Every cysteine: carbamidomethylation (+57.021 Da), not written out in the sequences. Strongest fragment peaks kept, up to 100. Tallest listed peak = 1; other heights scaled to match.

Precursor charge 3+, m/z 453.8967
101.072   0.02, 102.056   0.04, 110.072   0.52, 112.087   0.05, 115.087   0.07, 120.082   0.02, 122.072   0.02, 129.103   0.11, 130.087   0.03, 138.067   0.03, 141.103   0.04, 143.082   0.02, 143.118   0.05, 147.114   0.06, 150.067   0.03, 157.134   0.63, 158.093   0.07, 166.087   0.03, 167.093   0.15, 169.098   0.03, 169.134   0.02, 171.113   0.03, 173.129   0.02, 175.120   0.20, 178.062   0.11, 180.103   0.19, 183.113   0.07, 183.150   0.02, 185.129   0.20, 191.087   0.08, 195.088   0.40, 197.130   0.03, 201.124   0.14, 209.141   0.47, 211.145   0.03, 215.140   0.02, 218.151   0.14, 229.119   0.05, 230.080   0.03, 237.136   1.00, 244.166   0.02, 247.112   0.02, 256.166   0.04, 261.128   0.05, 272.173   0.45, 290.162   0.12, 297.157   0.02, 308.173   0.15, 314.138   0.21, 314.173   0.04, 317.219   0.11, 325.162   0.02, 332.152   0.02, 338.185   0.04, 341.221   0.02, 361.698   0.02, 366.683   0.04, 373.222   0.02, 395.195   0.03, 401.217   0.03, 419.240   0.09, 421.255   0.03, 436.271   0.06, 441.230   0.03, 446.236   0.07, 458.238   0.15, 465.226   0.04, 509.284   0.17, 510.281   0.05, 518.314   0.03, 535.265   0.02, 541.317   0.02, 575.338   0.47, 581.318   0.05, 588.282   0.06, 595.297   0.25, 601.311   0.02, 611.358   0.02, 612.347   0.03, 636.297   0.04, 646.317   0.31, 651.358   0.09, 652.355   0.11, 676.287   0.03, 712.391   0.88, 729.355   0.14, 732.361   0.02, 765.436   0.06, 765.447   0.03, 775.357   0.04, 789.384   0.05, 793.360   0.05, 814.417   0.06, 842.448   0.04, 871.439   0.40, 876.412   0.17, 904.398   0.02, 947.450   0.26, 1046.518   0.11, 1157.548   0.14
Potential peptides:
#1 AIEVASGHHGEPR 99%
Elemental formula: C57H90N20O19
Mass error: -0.6 ppm
Intensity explained: 31%
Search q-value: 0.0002
Protein: Major membrane protein I (mmpI2, A0ABY3YUV1)
Location: 229-241
Organism: Streptomyces rimosus
Residues whose order the peaks leave open: A1-I2
Matched peaks:
- 102.06: imm(E)
- 110.07: imm(H)
- 112.09: imm(R-NH3)
- 157.13: a2
- 158.09: y1-NH3
- 175.12: y1
- 185.13: b2
- 272.17: y2
- 314.17: b3
- 366.68: y6²⁺
- 395.20: y7²⁺
- 401.22: y3
- 458.24: y4
- 465.23: y9-H2O²⁺
- 588.28: y11²⁺
- 595.30: y5
- 732.36: y6
- 789.38: y7
- 876.41: y8
- 947.45: y9
- 1046.52: y10
- 1157.55: y11-H2O

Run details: Sample origin: Streptomyces rimosus subsp. rimosus. Conditions of this sample: material: cells. Digestion enzyme: trypsin. The data come from Q Exactive HF. Fragments with a clear isotope pattern were recalculated as singly charged ions.